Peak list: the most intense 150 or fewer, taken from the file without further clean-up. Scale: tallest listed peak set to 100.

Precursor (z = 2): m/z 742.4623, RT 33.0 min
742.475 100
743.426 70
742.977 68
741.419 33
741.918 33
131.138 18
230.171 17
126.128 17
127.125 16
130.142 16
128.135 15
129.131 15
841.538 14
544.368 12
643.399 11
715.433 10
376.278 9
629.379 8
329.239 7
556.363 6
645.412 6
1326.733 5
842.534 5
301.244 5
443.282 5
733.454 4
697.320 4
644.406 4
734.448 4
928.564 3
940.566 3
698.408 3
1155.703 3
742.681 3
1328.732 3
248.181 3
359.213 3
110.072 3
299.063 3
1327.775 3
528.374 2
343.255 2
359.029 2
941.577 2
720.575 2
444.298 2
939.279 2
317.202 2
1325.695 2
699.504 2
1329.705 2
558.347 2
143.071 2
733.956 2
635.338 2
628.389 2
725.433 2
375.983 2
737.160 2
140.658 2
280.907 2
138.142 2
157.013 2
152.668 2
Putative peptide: (tmt)-VNLSPVTPAK(tmt)
Confidence: 99%
Mods: a TMT 6/10/11-plex tag on the N-terminus and a TMT 6/10/11-plex tag on K10
Formula: C62[13C]8H120N14[15N]2O18
Calculated mass: 1482.9176 Da
Precursor mass error: -5.1 ppm
Matched intensity: 36%
Taxon: Mus musculus
Peaks accounted for:
mz,ion
131.14,reporter ion
230.17,tag ion
126.13,reporter ion
127.13,reporter ion
130.14,reporter ion
128.14,reporter ion
129.13,reporter ion
841.54,y6+
544.37,y3+
643.40,b4+
376.28,y1+
329.24,b1+
556.36,b3+
645.41,y4+
842.53,y6+ M+1
301.24,a1+
443.28,b2+
733.45,precursor-H2O++
644.41,b4+ M+1
928.56,y7+
940.57,b7+
1155.70,y9+
528.37,a3+
941.58,b7+ M+1
733.96,precursor-H2O++ M+1
628.39,y4-NH3+

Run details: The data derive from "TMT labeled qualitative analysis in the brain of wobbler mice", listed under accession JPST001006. The sample derives from Mus musculus. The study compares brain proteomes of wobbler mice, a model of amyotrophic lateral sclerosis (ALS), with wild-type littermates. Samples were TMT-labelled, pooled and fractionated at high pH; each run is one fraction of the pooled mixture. Sample details: material: brain; tmt mix: wobbler and wild type; fraction: 5. Proteins were cut into peptides with trypsin. Spectra from Q Exactive.